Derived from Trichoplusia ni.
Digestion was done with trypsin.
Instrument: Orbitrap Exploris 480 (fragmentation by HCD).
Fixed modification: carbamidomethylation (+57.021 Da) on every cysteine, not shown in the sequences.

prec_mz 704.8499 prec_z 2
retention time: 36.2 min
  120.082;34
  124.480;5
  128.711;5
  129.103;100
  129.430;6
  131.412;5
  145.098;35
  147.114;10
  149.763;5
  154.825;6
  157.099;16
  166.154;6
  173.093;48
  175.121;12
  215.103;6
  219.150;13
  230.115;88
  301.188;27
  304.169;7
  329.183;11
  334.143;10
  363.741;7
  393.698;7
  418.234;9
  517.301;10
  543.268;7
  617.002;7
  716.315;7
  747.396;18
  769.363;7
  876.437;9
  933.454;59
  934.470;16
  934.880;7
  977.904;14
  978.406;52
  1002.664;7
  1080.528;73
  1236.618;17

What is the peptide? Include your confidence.
TAGVFGETEVEAAK (very strong)

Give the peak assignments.
129.103 (y1-18); 230.115 (b3); 1080.528 (y10); 933.454 (y9); 173.093 (b2); 145.098 (a2); 120.082 (immonium F); 301.188 (a4); 747.396 (y7); 1236.618 (y12); 157.099 (GV internal); 329.183 (b4); 334.143 (FGE internal); 147.114 (y1); 517.301 (y5); 876.437 (y8); 418.234 (y4); 304.169 (GVF internal)

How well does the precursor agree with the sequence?
Against the calculated m/z of 704.8514, the error is -2.1 ppm.

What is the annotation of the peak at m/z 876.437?
Ion y8 is the peak at m/z 876.437: the last 8 residues (ETEVEAAK), charge 1+.